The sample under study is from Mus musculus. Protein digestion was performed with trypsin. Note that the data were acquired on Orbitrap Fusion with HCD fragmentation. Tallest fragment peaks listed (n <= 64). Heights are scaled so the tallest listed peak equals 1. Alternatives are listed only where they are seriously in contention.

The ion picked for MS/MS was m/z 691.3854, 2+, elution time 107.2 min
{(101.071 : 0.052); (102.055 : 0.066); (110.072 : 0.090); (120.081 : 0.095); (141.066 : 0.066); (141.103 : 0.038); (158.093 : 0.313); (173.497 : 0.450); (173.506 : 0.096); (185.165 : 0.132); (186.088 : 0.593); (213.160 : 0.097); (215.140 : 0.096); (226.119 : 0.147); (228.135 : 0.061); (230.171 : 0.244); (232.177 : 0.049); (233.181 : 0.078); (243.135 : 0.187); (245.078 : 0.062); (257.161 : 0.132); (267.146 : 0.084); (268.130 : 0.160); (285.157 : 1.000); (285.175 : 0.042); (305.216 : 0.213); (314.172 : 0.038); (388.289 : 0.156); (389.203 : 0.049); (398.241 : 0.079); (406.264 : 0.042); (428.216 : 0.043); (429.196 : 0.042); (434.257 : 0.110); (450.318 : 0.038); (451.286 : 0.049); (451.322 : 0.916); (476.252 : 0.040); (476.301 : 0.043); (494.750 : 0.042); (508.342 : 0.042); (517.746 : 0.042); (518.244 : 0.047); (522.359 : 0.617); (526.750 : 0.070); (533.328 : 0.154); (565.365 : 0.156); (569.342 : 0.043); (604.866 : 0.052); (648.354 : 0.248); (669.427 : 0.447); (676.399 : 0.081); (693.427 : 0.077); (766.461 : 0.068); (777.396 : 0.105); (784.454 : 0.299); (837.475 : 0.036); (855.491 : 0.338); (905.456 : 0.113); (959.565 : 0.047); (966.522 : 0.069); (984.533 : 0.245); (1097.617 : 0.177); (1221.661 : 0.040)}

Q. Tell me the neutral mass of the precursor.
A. In daltons, 1380.756, from (m/z − 1.00728) × 2.

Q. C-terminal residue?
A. K (lysine).

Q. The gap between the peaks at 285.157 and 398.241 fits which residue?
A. The step is 113.084; leucine or isoleucine (L/I) has residue mass 113.084 and matches it.

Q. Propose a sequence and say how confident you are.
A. {"NAVLEADFAK(+304.21)": "near certain"}

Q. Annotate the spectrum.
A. 102.06 -> immonium E | 120.08 -> immonium F | 158.09 -> a2 | 185.17 -> int(VL-28) | 186.09 -> b2 | 213.16 -> int(VL) | 215.14 -> int(LE-28) | 243.14 -> int(LE) | 257.16 -> a3 | 267.15 -> b3-18 | 268.13 -> b3-17 | 285.16 -> b3 | 305.22 -> whole tag | 314.17 -> int(LEA) | 398.24 -> b4 | 429.20 -> int(LEAD) | 451.32 -> y1 | 522.36 -> y2 | 669.43 -> y3 | 784.45 -> y4 | 837.48 -> y5-18 | 855.49 -> y5 | 966.52 -> y6-18 | 984.53 -> y6 | 1097.62 -> y7

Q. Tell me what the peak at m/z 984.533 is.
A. What appears at m/z 984.533 is y6, namely the last 6 residues (EADFAK), charge 1+.

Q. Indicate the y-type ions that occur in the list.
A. y1, y2, y3, y4, y5, y6 and y7.